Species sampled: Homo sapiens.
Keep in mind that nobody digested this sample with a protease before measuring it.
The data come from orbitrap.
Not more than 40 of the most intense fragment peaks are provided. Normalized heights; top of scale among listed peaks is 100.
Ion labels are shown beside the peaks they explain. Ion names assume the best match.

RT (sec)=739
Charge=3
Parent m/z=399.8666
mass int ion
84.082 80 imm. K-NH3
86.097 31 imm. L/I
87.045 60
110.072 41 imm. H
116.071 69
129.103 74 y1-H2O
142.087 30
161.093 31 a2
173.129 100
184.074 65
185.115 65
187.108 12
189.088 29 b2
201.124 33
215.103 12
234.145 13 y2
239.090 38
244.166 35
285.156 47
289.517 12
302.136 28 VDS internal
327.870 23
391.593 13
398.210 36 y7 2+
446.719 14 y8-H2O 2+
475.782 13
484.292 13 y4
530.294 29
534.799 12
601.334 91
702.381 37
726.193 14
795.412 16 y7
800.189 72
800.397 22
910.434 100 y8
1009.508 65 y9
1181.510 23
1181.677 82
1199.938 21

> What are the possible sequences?
STVDSSHLHSK
Assignment confidence: high

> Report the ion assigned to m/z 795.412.
That's y7 at m/z 795.412, in other words the last 7 residues (SSHLHSK), charge 1+.

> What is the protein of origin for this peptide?
LysM and putative peptidoglycan-binding domain-containing protein 3 (LYSMD3, Q7Z3D4), residues 252 to 262.

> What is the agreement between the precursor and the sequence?
Taking 399.8668 as the calculated m/z, the error equals -0.5 ppm.